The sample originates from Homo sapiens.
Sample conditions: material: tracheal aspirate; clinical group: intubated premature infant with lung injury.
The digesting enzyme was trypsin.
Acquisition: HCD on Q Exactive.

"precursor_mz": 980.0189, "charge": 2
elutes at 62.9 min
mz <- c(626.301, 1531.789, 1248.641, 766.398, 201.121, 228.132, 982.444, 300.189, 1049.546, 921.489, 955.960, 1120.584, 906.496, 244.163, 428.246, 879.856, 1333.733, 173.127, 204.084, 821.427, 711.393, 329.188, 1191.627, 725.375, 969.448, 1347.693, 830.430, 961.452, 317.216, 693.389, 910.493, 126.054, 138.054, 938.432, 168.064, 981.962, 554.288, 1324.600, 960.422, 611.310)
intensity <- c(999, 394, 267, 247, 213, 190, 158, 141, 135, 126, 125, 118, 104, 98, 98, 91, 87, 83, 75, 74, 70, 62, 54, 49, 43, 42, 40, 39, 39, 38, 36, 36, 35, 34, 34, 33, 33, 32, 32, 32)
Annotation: y3 +PGR (329.188) | y6 +PPC (626.301) | y7 +V (725.375) | y9 +PV (921.489) | y11 +AG (1049.546) | y12 +A (1120.584) | y13 +A (1191.627) | y14 +G (1248.641) | y17 +PSV (1531.789) | y17 2+ (766.398) | y18 2+ +Q (830.430) | b2 +TV (201.121) | b3 +V (300.189) | b4 +Q (428.246) | b7 +PSV (711.393) | b10 +GAA (910.493) | b15 (1333.733) | y18-H2O 2+ (821.427) | b7-H2O (693.389) | a2 (173.127) | int VQ (228.132)
ID: TVVQPSVGAAAGPVVPPCPGR (0.99)
Mods: none; Elemental formula: C86H143N25O25S; Theoretical neutral mass: 1958.0408 Da; Bond coverage: 11 of 20; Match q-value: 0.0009; Protein match: Alpha-2-HS-glycoprotein (AHSG, P02765); Organism: Homo sapiens; Observed mass: 1958.023 Da